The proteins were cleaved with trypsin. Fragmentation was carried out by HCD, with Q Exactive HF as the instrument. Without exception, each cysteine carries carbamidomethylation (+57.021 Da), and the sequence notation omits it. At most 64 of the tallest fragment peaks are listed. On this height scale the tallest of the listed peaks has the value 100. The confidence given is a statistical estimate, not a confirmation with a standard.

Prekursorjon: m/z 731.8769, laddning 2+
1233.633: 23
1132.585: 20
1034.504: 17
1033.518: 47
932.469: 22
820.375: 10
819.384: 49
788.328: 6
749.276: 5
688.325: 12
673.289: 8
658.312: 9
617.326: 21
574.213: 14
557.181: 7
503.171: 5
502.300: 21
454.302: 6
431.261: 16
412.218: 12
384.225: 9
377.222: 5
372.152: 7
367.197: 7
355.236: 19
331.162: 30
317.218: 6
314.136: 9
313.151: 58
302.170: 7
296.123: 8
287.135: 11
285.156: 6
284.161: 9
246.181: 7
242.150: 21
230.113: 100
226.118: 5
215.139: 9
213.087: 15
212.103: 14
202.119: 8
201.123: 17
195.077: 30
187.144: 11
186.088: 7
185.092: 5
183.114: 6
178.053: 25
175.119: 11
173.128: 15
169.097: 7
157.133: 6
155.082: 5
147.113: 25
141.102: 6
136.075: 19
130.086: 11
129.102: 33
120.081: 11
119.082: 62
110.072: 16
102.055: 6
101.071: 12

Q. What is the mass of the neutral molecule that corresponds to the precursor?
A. From (m/z − 1.00728) × 2 we get 1461.739 Da.

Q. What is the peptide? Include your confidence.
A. TQTVTISDN[Deamidated]ANAVK, 99%

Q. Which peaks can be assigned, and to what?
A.
101.071  immonium Q
129.102  y1-H2O
130.086  y1-NH3
147.113  y1
173.128  internal TV-CO
183.114  internal TV-H2O
186.088  internal AN
187.144  internal TI-CO
201.123  internal TV
202.119  a2
212.103  b2-H2O
213.087  b2-NH3
215.139  internal TI
230.113  b2
246.181  y2
284.161  internal TVT-H2O
285.156  internal NAV
302.170  internal TVT
313.151  b3-H2O
314.136  b3-NH3
317.218  y3
331.162  b3
372.152  internal N[Deamidated]ANA
412.218  b4-H2O
431.261  y4
502.300  y5
617.326  y6
819.384  y8
932.469  y9
1033.518  y10
1132.585  y11
1233.633  y12

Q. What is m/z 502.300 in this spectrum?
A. m/z 502.300 is y5: the last 5 residues (ANAVK), charge 1+.

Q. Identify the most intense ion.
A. mz=230.113; ion=b2; description=the first 2 residues (TQ), charge 1+

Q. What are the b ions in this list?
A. b2 and b3.